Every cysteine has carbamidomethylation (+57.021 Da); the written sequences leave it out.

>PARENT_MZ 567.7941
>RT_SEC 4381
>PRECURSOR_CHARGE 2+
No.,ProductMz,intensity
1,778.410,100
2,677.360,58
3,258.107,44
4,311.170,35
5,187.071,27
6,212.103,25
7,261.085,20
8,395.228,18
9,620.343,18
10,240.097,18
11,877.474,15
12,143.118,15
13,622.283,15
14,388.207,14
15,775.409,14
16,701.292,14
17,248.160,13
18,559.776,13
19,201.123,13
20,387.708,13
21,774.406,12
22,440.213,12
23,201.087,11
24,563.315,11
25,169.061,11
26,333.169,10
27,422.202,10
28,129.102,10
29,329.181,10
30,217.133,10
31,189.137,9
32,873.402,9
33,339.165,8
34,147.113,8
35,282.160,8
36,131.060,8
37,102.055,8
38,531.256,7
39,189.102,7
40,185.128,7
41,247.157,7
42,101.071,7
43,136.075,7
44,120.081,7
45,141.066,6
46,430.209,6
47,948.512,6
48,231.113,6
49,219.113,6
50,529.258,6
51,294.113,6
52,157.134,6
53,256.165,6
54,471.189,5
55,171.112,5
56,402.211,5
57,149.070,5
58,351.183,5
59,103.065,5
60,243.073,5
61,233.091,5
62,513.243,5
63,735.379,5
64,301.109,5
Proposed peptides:
1. EGAVTGGPAFTK (prob. 0.99)
Chemical formula: C50H79N13O17; Theoretical neutral mass: 1133.5717 Da; Precursor error: +1.7 ppm; Matched intensity: 57%; Bond coverage: 9 of 11; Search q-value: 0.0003; Protein: TPM domain-containing protein (LOC112288519, A0A2K1JVC8); Protein positions: 191-202; Order taken from the database: E1-G2, P8-A9
Interpreted peaks:
102.06: a1
120.08: imm F
129.10: y1-H2O
143.12: internal-AV-CO
147.11: y1
169.06: b2-H2O
171.11: internal-AV
187.07: b2
201.12: internal-VT
212.10: internal-GGP
219.11: internal-AF
240.10: b3-H2O
248.16: y2
258.11: b3
329.18: internal-GAVT
339.17: b4-H2O
395.23: y3
440.21: b5-H2O
563.32: y5
620.34: y6
677.36: y7
778.41: y8
877.47: y9
948.51: y10

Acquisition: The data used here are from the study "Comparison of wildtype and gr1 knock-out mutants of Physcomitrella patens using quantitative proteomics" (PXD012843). The sample was sourced from Physcomitrium patens. Experimental condition: material: protonema; treatment: high light; time: 1 h; mixed genotypes: wild type background (plastid roGFP2 sensor line) and gr1 knockout. Protein digestion was performed with trypsin. For these measurements the instrument was Q Exactive and fragmentation was done by HCD.